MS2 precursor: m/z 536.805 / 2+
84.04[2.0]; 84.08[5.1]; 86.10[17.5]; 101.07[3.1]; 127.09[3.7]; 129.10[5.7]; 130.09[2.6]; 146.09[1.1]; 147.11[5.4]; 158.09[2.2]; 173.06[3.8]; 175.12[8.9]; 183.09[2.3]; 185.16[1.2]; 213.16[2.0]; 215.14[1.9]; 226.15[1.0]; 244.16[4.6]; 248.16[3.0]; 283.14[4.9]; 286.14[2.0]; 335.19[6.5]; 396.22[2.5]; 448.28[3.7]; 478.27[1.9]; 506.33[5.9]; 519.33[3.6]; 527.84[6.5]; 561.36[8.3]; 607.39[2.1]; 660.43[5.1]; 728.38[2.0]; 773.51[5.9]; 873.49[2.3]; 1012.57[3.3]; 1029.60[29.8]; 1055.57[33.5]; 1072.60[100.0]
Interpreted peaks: immonium L/I (86.10), y1-NH3 (158.09), y1 (175.12), b6 (728.38), y8 (873.49), precursor (1072.60)
Leading candidate: (+43.01)-RLNMAVGLR [35%]

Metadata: Taxon: Nematostella vectensis. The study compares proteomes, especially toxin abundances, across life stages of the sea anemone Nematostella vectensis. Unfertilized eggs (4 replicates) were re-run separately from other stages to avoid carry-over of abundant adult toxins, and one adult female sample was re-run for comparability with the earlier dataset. Protein cleavage by trypsin. The spectra were recorded on Q Exactive. Fragments with a clear isotope pattern were recalculated as singly charged ions.